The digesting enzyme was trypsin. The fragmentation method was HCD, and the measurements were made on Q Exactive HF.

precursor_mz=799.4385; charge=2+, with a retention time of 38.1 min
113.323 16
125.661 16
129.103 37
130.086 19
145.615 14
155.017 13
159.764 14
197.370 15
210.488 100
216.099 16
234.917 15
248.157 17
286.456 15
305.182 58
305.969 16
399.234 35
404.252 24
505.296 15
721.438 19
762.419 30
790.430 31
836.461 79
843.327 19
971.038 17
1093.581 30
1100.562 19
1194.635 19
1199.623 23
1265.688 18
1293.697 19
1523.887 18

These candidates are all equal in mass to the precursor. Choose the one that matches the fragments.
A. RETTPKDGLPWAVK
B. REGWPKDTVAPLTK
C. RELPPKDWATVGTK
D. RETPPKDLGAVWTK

Result: C, RELPPKDWATVGTK. The number of matched b and y ions is 0 for A, 1 for B, 12 for C and 1 for D.

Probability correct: 0.99
What each peak is:
836.461 b7
305.182 y3
129.103 y1-H2O
399.234 b3
790.430 precursor-H2O++
1093.581 b9
762.419 y7
404.252 y4
1199.623 y11
1194.635 b10
721.438 b6
130.086 y1-NH3
1293.697 b11
248.157 y2
505.296 y5